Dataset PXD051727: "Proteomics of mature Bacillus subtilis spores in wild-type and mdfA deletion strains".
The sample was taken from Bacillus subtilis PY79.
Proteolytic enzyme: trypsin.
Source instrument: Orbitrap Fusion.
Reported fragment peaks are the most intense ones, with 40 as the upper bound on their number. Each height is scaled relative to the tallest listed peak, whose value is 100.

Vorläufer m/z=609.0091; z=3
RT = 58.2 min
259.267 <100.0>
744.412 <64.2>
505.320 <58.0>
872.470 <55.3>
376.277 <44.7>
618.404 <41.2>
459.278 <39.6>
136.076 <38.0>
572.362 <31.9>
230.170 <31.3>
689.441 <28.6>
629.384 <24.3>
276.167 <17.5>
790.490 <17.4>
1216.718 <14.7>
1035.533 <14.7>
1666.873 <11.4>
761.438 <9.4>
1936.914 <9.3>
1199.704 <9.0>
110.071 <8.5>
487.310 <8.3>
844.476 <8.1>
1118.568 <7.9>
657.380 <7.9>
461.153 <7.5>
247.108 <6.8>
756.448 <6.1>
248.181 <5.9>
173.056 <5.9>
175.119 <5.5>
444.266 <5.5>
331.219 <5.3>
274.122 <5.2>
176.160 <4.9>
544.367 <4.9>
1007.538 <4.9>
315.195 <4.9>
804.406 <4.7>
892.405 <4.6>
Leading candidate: [+229.1629]-TQLGDQYTALEK[+229.1629] [99%]
PTMs: a TMT 6/10/11-plex tag on the N-terminus and a TMT 6/10/11-plex tag on K12
Chemical formula: C75[13C]8H135N17[15N]2O26
Precursor mass error: +1.1 ppm
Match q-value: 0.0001
Organism: Bacillus subtilis
Neutral mass: 1824.005 Da
Residues the ladder does not order: none
Labelled peaks:
136.076 → imm Y
173.056 → int GD
230.170 → whole tag
331.219 → b1+
376.277 → y1+
459.278 → b2+
487.310 → y2-H2O+
505.320 → y2+
544.367 → a3+
572.362 → b3+
618.404 → y3+
629.384 → b4+
689.441 → y4+
744.412 → b5+
790.490 → y5+
844.476 → a6+
872.470 → b6+
1007.538 → a7+
1035.533 → b7+
1118.568 → b8-H2O+